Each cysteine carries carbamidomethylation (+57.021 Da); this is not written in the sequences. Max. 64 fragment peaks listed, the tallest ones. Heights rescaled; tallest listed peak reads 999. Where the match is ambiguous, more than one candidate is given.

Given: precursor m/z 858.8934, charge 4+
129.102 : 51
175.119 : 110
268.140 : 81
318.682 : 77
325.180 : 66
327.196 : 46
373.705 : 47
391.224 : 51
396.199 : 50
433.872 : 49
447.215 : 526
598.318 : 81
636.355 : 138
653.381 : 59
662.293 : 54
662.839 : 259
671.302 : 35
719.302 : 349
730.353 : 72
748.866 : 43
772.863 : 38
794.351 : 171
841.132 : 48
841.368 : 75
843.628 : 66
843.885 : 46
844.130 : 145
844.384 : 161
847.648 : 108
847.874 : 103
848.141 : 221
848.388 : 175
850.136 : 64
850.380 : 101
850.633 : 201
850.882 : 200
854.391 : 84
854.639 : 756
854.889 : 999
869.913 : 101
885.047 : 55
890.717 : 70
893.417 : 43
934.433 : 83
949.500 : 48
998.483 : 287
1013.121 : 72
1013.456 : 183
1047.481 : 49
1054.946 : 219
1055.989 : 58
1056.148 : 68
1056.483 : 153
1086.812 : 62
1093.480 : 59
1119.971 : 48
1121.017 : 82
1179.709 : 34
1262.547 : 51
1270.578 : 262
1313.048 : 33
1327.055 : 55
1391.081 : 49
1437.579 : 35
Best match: (-17.03)-QRQPREDGNEEDKENQGDETQGQQPPQRR - 0.99
Theoretical neutral mass: 3431.5435 Da; Mass error: +0.3 ppm; Measured neutral mass: 3431.544 Da
Identified fragments: 175.119 y1, 653.381 y5, 327.196 y5^2, 391.224 y6^2, 598.318 y10^2, 662.839 y11^2, 748.866 y13^2, 869.913 y15^2, 934.433 y16^2, 998.483 y17^2, 1055.989 y18^2, 1270.578 y22^2, 1013.121 y26^3, 268.140 b2, 396.199 b3, 325.180 b5^2, 893.417 b7, 447.215 b7^2, 719.302 b12^2, 847.874 b14^2, 1054.946 b18^2, 1086.812 b28^3, 636.355 y5-17, 318.682 y5-17^2, 949.500 y8-17, 1047.481 y18-17^2, 854.391 prec-18^4, 854.639 prec-17^4, 854.889 prec-17^4 iso1, 1013.456 y26^3 iso1

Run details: Taxon: Homo sapiens. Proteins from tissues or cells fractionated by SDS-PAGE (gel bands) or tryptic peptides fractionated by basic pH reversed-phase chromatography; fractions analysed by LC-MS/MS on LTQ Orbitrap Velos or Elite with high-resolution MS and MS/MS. Conditions of this sample: clinical group: histologically normal; time: adult; material: natural killer cells; extract: basic reversed-phase peptide fractionation; method: basic reversed-phase fractionation, LTQ Orbitrap Elite; fraction: 06. Protease used: trypsin. Fragment ions were generated by HCD.